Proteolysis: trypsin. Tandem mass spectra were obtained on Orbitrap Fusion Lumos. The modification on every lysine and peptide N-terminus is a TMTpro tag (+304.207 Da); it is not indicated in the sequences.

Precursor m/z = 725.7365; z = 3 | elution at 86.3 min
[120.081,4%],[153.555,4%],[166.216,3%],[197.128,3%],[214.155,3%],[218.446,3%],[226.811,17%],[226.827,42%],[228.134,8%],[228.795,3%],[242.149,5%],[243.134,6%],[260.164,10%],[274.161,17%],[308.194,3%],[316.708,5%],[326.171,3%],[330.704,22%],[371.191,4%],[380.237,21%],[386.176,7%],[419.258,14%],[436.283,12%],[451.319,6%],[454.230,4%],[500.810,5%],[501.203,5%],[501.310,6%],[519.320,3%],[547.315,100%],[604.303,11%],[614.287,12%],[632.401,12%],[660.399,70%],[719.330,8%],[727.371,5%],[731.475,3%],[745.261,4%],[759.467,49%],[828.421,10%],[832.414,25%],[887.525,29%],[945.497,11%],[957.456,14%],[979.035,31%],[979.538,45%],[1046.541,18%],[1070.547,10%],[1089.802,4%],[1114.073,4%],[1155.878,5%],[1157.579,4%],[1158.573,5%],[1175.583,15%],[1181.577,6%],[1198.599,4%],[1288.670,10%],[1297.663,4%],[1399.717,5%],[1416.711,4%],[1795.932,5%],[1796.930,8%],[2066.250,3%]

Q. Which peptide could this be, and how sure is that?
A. NQIVQLETILDRNDIS 99%

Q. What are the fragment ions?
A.
| m/z | ion |
|---|---|
| 214.155 | internal QI-CO |
| 228.134 | internal VQ |
| 242.149 | internal QI |
| 243.134 | internal LE |
| 371.191 | internal QLE |
| 386.176 | internal DRN |
| 419.258 | b1 |
| 501.203 | internal DRND |
| 519.320 | a2 |
| 547.315 | b2 |
| 604.303 | y5 |
| 632.401 | a3 |
| 660.399 | b3 |
| 719.330 | y6 |
| 731.475 | a4 |
| 759.467 | b4 |
| 832.414 | y7 |
| 887.525 | b5 |
| 945.497 | y8 |
| 979.035 | b14(2+) |
| 979.538 | b14(2+) iso1 |
| 1046.541 | y9 |
| 1157.579 | y10-H2O |
| 1158.573 | y10-H2O iso1 |
| 1175.583 | y10 |
| 1288.670 | y11 |

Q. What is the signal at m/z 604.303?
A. m/z 604.303 is assigned as y5, that is, the last 5 residues (RNDIS), charge 1+.

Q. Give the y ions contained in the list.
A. y5, y6, y7, y8, y9, y10 and y11.

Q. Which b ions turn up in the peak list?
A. b1, b2, b3, b4, b5 and b14.